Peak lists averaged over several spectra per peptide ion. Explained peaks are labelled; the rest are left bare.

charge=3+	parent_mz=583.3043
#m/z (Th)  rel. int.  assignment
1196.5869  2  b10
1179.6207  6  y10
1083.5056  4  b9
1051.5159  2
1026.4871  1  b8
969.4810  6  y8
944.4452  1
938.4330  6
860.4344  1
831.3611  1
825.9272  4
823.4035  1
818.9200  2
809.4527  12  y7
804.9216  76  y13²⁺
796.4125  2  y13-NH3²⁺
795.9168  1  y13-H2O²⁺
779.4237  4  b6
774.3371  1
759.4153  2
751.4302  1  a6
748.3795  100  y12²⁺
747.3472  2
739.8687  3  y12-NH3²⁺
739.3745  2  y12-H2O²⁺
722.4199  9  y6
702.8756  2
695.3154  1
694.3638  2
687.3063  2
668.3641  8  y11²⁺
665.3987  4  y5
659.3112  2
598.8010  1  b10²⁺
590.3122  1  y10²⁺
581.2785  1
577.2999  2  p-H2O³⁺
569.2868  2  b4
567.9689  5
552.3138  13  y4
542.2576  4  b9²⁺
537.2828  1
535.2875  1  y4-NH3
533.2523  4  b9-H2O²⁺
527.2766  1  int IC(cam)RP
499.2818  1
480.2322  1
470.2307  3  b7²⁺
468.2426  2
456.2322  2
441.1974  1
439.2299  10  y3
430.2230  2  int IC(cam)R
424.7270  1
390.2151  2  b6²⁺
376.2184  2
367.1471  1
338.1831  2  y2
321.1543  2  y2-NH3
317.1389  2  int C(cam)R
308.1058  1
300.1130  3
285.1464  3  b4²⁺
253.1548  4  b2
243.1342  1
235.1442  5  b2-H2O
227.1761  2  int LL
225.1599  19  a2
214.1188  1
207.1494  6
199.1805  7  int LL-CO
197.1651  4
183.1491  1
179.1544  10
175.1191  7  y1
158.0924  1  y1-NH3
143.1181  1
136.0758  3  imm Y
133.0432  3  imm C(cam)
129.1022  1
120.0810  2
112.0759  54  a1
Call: (ac)-PIC(cam)RPIC(cam)SGLLTYR (prob. 0.99)
Modifications: acetylation on the N-terminus, carbamidomethylation on C3 and carbamidomethylation on C7; Formula: C76H126N22O21S2; Bond coverage: 12 of 13; Taxon: Homo sapiens

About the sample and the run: organism=Homo sapiens. Fragmentation was carried out by HCD.